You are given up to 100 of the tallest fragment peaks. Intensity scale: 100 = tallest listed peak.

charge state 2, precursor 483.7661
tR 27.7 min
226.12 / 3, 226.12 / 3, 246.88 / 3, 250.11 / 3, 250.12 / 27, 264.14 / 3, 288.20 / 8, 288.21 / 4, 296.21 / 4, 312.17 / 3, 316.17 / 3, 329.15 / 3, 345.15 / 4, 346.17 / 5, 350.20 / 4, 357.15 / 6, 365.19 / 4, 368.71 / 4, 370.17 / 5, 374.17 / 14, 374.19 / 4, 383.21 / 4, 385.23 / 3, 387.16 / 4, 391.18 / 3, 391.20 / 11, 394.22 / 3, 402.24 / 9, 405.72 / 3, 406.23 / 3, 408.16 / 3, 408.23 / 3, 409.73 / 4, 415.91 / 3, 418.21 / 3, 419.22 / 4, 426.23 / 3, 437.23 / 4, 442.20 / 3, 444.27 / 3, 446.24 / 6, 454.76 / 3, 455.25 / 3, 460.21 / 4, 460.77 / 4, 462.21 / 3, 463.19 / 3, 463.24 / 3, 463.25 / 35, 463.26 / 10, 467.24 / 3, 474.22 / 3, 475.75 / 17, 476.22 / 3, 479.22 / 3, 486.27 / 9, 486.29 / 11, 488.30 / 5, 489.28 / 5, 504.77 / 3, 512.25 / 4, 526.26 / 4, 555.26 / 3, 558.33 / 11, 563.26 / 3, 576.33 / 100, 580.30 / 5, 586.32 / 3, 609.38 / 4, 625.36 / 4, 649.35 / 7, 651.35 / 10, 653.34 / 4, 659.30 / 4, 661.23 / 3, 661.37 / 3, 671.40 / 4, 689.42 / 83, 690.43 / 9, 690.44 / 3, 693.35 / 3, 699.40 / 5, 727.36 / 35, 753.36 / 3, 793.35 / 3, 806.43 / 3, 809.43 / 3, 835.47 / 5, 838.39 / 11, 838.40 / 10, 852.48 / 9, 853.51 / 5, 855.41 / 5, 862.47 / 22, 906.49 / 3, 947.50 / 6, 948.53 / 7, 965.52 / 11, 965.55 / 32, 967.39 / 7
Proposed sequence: NYILGGTTK
Chance of being right: 0.99
Could also be: n/a
Theoretical neutral mass: 965.5182 Da | Precursor mass error: -0.6 ppm | Matched intensity: 37%
Explained peaks:
* 576.33 = y6
* 689.42 = y7
* 463.25 = y5
* 250.12 = a2
* 374.17 = b3-NH3
* 391.20 = b3
* 486.27 = b4-H2O
* 852.48 = y8
* 671.40 = y7-H2O
* 406.23 = y4

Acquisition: The sample was prepared from Chryseobacterium nematophagum. Sample details: material: culture supernatant (secreted proteins); genotype: wild type; time: overnight culture; extract: TCA precipitation. Proteolysis was carried out with trypsin. Mass spectrometer: timsTOF HT.